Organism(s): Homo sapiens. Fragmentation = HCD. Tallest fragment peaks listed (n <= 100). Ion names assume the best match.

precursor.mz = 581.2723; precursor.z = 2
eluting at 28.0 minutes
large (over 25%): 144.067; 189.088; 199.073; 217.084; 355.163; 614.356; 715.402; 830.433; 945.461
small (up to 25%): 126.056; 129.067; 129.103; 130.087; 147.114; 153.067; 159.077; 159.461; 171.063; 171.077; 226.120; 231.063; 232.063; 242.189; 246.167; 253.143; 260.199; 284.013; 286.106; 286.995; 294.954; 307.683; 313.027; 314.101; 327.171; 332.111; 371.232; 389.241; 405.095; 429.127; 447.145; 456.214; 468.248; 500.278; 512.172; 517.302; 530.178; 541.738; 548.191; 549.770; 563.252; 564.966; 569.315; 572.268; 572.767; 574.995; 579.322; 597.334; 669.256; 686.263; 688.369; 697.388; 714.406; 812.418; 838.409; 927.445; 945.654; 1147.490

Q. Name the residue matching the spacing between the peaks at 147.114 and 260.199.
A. The two peaks differ by 113.085; this matches leucine or isoleucine (L/I), residue mass 113.084.

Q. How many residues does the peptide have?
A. The peptide has 10 residues.

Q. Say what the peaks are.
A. y1-18 (129.103) | y1-17 (130.087) | y1 (147.114) | a2 (189.088) | b2-18 (199.073) | b2 (217.084) | internal-PQ (226.120) | internal-DD (231.063) | y2-18 (242.189) | y2 (260.199) | y5^2 (307.683) | b3-18 (314.101) | internal-TPQ (327.171) | b3 (332.111) | internal-PQE (355.163) | y3-18 (371.232) | y3 (389.241) | b4-18 (429.127) | internal-TPQE (456.214) | internal-PQEL (468.248) | y4-17 (500.278) | y4 (517.302) | b5-18 (530.178) | b5 (548.191) | precursor-18^2 (572.268) | precursor-18^2+i (572.767) | y5-17 (597.334) | y5 (614.356) | y6-18 (697.388) | y6 (715.402) | y7-18 (812.418) | y7 (830.433) | y8-18 (927.445) | y8 (945.461)

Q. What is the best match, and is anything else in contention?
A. DTDDTPQELK (almost certain)